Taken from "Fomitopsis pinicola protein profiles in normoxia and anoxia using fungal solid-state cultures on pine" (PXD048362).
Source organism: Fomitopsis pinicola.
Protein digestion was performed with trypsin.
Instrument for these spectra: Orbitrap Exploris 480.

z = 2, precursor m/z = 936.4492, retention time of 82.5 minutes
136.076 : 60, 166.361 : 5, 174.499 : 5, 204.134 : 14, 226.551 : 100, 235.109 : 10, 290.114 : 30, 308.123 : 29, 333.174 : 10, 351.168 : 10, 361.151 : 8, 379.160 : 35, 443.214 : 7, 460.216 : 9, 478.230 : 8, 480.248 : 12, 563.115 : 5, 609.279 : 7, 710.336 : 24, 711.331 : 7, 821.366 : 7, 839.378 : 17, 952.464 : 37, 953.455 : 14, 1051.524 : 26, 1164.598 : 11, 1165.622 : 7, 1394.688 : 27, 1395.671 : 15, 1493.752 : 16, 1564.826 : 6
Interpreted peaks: 204.134 y2; 333.174 y3; 480.248 y4; 609.279 y5; 710.336 y6; 839.378 y7; 952.464 y8; 1051.524 y9; 1164.598 y10; 1394.688 y12; 1493.752 y13; 308.123 b3; 379.160 b4; 478.230 b5; 821.366 b8; 290.114 b3-H2O; 361.151 b4-H2O; 460.216 b5-H2O; 351.168 a4; 235.109 internal-YA; 443.214 internal-VDDI; 136.076 imm. Y
Interpretation: GSYAVDDIVLETEFEGK
Estimated confidence: 99%